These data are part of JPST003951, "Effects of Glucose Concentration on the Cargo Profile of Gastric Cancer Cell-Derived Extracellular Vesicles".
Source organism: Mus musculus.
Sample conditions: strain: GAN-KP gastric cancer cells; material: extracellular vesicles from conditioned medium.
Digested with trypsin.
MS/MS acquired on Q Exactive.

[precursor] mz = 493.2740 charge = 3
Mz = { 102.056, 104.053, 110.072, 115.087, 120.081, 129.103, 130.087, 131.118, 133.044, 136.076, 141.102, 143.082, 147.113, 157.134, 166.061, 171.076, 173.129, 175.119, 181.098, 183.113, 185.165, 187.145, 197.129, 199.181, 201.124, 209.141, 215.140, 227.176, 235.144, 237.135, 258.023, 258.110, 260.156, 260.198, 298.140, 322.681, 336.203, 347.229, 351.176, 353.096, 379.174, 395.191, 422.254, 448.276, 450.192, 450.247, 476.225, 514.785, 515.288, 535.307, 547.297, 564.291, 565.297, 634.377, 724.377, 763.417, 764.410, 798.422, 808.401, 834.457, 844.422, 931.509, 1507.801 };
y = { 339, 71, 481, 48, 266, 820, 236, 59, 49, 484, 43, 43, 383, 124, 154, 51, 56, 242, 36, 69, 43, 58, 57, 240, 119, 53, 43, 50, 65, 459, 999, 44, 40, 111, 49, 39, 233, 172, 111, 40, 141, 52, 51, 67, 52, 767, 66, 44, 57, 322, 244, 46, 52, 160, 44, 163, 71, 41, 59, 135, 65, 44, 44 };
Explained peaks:
- y1, 147.113
- y2, 260.198
- y3, 347.229
- y4, 448.276
- y5, 535.307
- y6, 634.377
- y7, 763.417
- y8, 834.457
- y9, 931.509
- y10(2+), 514.785
- b2, 237.135
- b3, 336.203
- b4, 450.247
- b5, 547.297
- b6(2+), 322.681
- b8, 844.422
- y1-H2O, 129.103
- y1-NH3, 130.087
- a2, 209.141
- a4, 422.254
- internal-SL-CO, 173.129
- internal-SL-H2O, 183.113
- internal-SL, 201.124
- internal-PAE, 298.140
- internal-HVN, 351.176
- internal-PPAE, 395.191
- imm(E), 102.056
- imm(H), 110.072
Proposed sequence: VHVNPPAEVSTSLK
Posterior probability: 99%
Modifications: none
Elemental formula: C65H108N18O21
Bond coverage: 12 of 13
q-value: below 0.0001
Protein match: Alpha-1,3-mannosyl-glycoprotein 4-beta-N-acetylglucosaminyltransferase A (Mgat4a, Q812G0)
Measured neutral mass: 1476.800 Da